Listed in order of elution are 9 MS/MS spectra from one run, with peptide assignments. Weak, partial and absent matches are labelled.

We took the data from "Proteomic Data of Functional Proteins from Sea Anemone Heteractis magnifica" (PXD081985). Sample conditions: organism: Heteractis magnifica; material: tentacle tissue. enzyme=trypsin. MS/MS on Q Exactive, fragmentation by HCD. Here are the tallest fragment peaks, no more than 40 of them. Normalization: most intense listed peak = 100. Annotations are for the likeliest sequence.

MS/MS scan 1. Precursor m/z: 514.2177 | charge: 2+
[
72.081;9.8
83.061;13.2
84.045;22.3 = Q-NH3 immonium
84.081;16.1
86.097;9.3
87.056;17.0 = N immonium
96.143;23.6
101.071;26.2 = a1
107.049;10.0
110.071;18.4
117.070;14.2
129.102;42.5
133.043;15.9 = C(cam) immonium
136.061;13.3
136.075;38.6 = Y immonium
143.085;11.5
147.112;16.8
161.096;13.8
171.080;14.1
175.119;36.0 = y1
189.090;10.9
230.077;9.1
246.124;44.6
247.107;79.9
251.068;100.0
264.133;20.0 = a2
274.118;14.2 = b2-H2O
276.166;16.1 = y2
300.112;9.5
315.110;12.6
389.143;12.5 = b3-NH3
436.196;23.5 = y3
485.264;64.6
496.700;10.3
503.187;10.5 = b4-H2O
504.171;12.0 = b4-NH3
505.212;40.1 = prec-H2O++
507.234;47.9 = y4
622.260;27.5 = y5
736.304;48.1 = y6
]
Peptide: QYNDAC[+57.0215]TR
P(correct): 0.99

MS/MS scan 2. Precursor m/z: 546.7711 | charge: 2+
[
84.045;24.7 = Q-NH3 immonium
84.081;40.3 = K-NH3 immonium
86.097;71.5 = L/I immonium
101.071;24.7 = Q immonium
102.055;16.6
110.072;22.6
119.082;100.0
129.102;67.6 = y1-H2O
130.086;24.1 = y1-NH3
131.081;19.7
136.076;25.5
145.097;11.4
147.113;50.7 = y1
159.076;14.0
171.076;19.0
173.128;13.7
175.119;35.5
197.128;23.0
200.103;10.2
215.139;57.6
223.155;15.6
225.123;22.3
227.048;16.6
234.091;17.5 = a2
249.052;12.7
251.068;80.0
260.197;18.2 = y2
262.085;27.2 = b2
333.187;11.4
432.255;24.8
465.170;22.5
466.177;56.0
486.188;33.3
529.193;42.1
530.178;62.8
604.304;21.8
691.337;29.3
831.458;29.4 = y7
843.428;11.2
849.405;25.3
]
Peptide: TC[+57.0215]TQQDVLK
P(correct): 0.90

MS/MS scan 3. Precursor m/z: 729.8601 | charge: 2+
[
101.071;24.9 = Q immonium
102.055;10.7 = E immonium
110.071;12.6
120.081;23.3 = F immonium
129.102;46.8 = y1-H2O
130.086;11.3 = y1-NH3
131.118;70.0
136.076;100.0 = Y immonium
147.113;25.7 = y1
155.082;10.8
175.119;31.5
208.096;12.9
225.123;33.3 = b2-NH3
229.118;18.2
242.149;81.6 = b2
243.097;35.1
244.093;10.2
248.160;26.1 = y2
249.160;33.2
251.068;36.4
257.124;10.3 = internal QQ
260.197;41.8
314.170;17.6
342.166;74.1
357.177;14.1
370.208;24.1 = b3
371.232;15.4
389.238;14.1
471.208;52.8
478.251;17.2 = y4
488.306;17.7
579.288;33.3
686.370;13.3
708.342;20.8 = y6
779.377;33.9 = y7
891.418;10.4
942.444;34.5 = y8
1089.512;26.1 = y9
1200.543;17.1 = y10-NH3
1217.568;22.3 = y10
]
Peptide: LQQFYAETTETK
P(correct): 0.99

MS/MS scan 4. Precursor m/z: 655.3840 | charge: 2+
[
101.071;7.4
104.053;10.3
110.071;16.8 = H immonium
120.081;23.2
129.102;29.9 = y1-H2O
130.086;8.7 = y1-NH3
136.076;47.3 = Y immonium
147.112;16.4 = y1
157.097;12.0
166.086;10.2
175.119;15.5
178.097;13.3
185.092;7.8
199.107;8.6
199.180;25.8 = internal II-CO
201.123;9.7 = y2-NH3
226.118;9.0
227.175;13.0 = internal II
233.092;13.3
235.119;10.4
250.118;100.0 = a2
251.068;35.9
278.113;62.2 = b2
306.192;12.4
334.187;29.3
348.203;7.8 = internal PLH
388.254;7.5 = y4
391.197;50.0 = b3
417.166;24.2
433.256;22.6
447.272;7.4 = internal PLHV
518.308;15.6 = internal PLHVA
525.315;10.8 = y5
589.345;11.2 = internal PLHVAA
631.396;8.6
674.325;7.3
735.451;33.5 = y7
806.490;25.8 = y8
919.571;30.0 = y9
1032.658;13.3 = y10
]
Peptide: NYIIAPLHVAAK
P(correct): 0.99

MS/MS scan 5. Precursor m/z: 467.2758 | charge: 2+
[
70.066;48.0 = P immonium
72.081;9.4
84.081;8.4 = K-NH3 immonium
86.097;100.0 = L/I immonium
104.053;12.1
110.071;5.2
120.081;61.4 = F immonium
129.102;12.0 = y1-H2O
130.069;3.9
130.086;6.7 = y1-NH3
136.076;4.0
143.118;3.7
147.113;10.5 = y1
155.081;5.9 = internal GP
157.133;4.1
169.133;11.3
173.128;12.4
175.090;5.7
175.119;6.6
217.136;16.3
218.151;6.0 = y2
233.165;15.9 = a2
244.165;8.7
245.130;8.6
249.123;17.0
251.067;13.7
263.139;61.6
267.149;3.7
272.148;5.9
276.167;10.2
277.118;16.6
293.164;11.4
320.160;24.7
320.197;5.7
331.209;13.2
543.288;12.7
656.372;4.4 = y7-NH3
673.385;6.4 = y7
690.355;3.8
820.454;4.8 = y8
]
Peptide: LFGPTLSAK
P(correct): 0.30
Runners-up: LFGVLADAK [0.15]; LFGTPSLAK [0.15]
More than one sequence is compatible with the scan.

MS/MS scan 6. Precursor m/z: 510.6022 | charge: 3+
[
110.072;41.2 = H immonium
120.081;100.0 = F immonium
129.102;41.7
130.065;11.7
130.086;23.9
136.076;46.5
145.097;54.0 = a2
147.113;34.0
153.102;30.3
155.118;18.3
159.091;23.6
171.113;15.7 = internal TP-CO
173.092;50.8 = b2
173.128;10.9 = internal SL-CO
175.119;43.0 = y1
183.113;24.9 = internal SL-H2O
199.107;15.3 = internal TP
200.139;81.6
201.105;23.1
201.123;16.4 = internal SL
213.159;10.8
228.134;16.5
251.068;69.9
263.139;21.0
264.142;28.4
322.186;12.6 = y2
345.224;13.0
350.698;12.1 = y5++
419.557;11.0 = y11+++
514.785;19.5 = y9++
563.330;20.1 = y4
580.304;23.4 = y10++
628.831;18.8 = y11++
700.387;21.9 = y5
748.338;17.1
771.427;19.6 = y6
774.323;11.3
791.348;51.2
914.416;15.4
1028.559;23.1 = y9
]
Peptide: TATPMGSLAHQIFR
P(correct): 0.99

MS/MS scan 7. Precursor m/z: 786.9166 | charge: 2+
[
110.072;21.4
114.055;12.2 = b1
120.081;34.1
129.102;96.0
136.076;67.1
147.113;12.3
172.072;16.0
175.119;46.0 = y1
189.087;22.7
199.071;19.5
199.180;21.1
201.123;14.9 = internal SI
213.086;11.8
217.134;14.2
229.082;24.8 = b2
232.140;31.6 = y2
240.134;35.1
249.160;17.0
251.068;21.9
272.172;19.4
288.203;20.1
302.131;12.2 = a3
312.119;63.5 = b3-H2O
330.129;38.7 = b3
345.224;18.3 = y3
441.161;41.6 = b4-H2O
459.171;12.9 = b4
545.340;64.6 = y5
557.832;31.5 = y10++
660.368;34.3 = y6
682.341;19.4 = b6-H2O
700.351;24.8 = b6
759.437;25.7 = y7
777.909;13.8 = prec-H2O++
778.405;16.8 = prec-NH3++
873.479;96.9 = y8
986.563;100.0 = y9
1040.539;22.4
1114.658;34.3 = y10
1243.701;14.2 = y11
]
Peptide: [+42.0106]-ADTEKLNVDSIIGR
P(correct): 0.99

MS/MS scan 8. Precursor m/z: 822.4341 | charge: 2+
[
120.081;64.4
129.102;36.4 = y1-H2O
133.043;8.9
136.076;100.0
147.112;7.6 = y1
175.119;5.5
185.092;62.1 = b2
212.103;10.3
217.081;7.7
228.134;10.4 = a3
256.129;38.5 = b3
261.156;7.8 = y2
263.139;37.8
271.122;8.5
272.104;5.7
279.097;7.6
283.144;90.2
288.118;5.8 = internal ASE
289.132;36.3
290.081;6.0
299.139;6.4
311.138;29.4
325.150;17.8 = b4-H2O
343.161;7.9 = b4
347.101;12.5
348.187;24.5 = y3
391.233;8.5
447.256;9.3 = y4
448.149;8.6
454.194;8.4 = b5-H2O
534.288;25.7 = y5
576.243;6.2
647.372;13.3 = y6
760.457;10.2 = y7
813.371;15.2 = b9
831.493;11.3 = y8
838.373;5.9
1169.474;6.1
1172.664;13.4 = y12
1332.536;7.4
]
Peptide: [+42.0106]-AAASEGGNLALLSVSNK
P(correct): 0.99

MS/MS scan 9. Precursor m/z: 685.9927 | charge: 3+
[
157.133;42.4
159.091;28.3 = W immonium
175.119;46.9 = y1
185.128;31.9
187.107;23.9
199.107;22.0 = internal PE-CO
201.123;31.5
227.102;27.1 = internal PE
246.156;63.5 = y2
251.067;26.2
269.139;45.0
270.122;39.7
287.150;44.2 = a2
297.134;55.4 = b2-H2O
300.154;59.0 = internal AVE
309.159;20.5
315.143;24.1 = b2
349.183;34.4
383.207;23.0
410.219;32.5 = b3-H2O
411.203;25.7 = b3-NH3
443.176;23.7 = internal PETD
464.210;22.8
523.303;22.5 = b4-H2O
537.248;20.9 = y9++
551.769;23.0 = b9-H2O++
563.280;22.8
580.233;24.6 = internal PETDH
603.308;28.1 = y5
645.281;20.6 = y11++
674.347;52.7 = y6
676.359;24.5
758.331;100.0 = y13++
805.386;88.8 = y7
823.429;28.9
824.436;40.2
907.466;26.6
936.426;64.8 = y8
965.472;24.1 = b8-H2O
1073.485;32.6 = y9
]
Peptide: QWILPETDHMMAVEEAR
P(correct): 0.99